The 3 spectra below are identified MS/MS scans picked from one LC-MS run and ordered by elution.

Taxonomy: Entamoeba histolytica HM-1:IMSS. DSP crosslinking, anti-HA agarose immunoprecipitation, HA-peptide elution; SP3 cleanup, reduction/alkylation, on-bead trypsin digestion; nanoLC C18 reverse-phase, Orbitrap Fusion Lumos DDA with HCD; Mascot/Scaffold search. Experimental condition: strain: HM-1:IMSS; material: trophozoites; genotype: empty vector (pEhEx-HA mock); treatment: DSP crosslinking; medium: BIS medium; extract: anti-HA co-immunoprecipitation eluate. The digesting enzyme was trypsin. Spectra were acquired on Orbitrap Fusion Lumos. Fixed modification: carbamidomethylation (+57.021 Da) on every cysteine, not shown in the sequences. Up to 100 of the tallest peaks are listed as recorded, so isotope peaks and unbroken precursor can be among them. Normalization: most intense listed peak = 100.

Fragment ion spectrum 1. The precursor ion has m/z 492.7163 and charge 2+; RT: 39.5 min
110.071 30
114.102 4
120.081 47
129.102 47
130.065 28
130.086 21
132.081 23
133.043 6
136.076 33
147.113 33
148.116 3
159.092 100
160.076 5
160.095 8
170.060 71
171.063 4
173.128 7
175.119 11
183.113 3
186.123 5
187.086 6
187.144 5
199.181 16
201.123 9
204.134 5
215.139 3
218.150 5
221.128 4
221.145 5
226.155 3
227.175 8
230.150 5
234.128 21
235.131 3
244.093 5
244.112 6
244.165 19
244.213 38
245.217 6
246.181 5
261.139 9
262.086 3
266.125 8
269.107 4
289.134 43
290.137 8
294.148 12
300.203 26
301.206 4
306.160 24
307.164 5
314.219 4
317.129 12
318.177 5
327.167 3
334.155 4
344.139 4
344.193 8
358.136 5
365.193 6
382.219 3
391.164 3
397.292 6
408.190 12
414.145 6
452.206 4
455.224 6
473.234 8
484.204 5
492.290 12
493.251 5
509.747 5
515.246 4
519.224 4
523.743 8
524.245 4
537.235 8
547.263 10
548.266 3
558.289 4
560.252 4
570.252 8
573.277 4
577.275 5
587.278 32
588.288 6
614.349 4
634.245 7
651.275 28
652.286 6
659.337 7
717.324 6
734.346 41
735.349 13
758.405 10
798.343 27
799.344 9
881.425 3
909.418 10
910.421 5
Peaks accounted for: {"147.113": "y1", "294.148": "y2", "408.190": "y3", "537.235": "y4", "651.275": "y5", "798.343": "y6", "334.155": "b2", "129.102": "y1-H2O", "130.086": "y1-NH3", "230.150": "y2-CH4SO", "344.193": "y3-CH4SO", "391.164": "y3-NH3", "473.234": "y4-CH4SO", "519.224": "y4-H2O", "587.278": "y5-CH4SO", "634.245": "y5-NH3", "734.346": "y6-CH4SO", "306.160": "a2", "484.204": "p-NH3^2", "358.136": "internal NEN", "120.081": "F immonium", "159.092": "W immonium", "148.116": "y1 isotope", "160.095": "W immonium isotope", "307.164": "a2 isotope", "735.349": "y6-CH4SO isotope", "799.344": "y6 isotope"}
Shortlist:
1. WFNENM(ox)K [0.99]
Cleavages seen: 6 of 6
Neutral mass: 983.418 Da

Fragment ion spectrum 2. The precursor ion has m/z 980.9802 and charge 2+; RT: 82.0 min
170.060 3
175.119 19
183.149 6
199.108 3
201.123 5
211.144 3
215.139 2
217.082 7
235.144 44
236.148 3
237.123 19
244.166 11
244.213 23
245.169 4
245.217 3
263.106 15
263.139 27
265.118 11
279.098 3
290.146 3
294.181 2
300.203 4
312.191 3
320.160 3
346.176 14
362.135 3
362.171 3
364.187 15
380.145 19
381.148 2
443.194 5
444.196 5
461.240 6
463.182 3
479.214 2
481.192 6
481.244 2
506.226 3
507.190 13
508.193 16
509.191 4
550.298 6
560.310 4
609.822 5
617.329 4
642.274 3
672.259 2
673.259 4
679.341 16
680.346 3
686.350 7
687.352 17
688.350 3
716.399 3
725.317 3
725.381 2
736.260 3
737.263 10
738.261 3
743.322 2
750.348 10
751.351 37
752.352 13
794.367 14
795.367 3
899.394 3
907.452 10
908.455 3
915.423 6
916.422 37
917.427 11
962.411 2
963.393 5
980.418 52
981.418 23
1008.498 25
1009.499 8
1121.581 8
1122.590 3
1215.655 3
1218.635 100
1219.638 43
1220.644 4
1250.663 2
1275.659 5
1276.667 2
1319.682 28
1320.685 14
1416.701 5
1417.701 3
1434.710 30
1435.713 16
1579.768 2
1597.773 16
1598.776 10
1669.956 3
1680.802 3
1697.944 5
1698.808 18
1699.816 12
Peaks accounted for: {"175.119": "y1", "290.146": "y2", "550.298": "y4", "679.341": "y5", "794.367": "y6", "907.452": "y7", "1008.498": "y8", "1121.581": "y9", "1218.635": "y10", "609.822": "y10^2", "1319.682": "y11", "1434.710": "y12", "1597.773": "y13", "1698.808": "y14", "263.139": "b2", "364.187": "b3", "642.274": "b5", "743.322": "b6", "1416.701": "y12-H2O", "1579.768": "y13-H2O", "1680.802": "y14-H2O", "346.176": "b3-H2O", "725.317": "b6-H2O", "235.144": "a2", "183.149": "internal PI-CO", "199.108": "internal TP", "201.123": "internal VT", "211.144": "internal PI", "215.139": "internal IT", "217.082": "internal DT", "237.123": "internal TY-CO", "265.118": "internal TY", "279.098": "internal YD", "294.181": "internal TPI-H2O", "312.191": "internal TPI", "362.135": "internal TYD-H2O", "380.145": "internal TYD", "479.214": "internal VTYD", "481.192": "internal TYDT", "236.148": "a2 isotope", "381.148": "internal TYD isotope", "680.346": "y5 isotope", "795.367": "y6 isotope", "908.455": "y7 isotope", "1009.499": "y8 isotope", "1122.590": "y9 isotope", "1219.638": "y10 isotope", "1220.644": "y10 2nd isotope", "1320.685": "y11 isotope", "1417.701": "y12-H2O isotope", "1435.713": "y12 isotope", "1598.776": "y13 isotope", "1699.816": "y14 isotope"}
Shortlist:
1. YVTYDTPITIDEFIDR [0.99]
Cleavages seen: 13 of 15
Neutral mass: 1959.946 Da

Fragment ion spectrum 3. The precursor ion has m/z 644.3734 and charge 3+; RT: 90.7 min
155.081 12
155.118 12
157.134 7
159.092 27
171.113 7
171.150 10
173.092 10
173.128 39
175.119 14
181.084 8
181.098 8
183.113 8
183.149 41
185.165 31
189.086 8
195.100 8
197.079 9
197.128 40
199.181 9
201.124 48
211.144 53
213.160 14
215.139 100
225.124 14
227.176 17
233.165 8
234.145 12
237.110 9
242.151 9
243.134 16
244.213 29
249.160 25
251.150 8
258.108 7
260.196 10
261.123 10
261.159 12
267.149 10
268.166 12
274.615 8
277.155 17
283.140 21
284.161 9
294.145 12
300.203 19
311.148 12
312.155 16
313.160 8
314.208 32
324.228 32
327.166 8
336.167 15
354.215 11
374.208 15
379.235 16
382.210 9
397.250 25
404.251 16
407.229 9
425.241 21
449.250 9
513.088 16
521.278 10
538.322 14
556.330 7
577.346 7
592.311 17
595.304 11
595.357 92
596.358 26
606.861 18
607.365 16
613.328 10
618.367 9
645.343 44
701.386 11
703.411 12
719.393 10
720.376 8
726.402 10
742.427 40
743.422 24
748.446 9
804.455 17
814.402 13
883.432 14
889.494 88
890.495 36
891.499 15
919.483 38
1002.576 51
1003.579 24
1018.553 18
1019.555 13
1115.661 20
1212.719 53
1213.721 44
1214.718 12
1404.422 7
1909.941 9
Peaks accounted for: {"260.196": "y2", "397.250": "y3", "595.357": "y5", "742.427": "y6", "889.494": "y7", "1002.576": "y8", "1115.661": "y9", "1212.719": "y10", "606.861": "y10^2", "243.134": "b2", "556.330": "b5", "719.393": "b6", "577.346": "y5-H2O", "225.124": "b2-H2O", "312.155": "b3-H2O", "425.241": "b4-H2O", "538.322": "b5-H2O", "701.386": "b6-H2O", "215.139": "a2", "314.208": "internal LSI", "324.228": "internal PLI", "336.167": "internal PTH", "374.208": "internal LYP", "449.250": "internal PTHL", "618.367": "internal PLIFF", "313.160": "b3-H2O isotope", "596.358": "y5 isotope", "607.365": "y10^2 isotope", "890.495": "y7 isotope", "891.499": "y7 2nd isotope", "1003.579": "y8 isotope", "1213.721": "y10 isotope", "1214.718": "y10 2nd isotope"}
Shortlist:
1. ELSILYPLIFFPTHLK [0.99]
Cleavages seen: 10 of 15
Neutral mass: 1930.098 Da